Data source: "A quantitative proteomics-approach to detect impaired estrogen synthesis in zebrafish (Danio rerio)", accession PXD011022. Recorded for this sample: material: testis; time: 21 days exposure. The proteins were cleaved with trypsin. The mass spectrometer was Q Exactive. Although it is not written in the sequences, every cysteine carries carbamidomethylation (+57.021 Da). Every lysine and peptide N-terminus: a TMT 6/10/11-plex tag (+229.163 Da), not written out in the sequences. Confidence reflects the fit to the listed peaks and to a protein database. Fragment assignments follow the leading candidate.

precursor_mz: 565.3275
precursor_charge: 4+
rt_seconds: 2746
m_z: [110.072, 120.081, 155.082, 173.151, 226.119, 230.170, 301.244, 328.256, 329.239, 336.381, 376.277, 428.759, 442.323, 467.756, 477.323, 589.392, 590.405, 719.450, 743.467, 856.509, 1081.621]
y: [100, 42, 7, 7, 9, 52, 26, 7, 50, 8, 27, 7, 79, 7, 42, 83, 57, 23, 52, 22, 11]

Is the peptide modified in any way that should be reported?
No, there is none to report.

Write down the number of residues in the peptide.
A total of 16 residues.

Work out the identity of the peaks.
376.277 y1; 477.323 y2; 590.405 y3; 719.450 y4; 856.509 y5; 428.759 y5^2; 1081.621 y7; 329.239 b1; 442.323 b2; 589.392 b3; 743.467 b5; 301.244 a1; 155.082 internal PG; 226.119 internal PQ; 110.072 immonium H; 120.081 immonium F; 230.170 intact tag

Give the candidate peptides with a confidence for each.
1) VIFPGLPSHPQHELTK, 99%